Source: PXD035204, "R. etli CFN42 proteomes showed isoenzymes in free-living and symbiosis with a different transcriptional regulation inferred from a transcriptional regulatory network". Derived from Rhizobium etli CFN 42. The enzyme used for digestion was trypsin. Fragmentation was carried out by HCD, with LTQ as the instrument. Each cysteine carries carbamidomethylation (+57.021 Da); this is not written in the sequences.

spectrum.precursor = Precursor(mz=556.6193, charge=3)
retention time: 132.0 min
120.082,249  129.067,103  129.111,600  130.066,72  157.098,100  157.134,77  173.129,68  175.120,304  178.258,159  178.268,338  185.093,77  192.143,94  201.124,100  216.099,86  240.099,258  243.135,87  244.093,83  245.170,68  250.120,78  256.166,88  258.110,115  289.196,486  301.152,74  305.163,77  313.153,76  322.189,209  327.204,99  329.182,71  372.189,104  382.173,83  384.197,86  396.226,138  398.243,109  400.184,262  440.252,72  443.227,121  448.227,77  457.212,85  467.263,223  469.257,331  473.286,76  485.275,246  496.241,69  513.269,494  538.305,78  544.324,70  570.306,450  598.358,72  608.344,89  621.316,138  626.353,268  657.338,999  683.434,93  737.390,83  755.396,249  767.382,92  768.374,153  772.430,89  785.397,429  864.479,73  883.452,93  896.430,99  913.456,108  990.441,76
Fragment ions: 175.120 y1 +R | 322.189 y2 +F | 469.257 y3 +F | 570.306 y4 +T | 657.338 y5 +S | 785.397 y6 +Q | 913.456 y7 +Q | 185.093 b2 +SP | 400.184 b4 +SQ | 513.269 b5 +I | 626.353 b6 +L | 755.396 b7 +E | 883.452 b8 +Q | 305.163 y2-NH3 | 767.382 y6-H2O | 768.374 y6-NH3 | 384.197 y6-H2O 2+ | 896.430 y7-NH3 | 448.227 y7-H2O 2+ | 382.173 b4-H2O | 496.241 b5-NH3 | 608.344 b6-H2O | 737.390 b7-H2O | 157.098 a2 | 372.189 a4 | 485.275 a5 | 598.358 a6 | 216.099 SQ internal | 240.099 EQ-H2O internal | 243.135 LE internal | 258.110 EQ internal | 313.153 PSQ internal | 329.182 SQI internal | 120.082 immonium F
Top hit: SPSQILEQQSTFFR
ID confidence: 99%
Also possible: n/a
PTMs: none
Calculated mass: 1666.8315 Da
Mass error: +2.7 ppm
Share of listed intensity explained: 62%
Bond coverage: 11 of 13
Measured neutral mass: 1666.836 Da
Peptide ends: one end was not made by the enzyme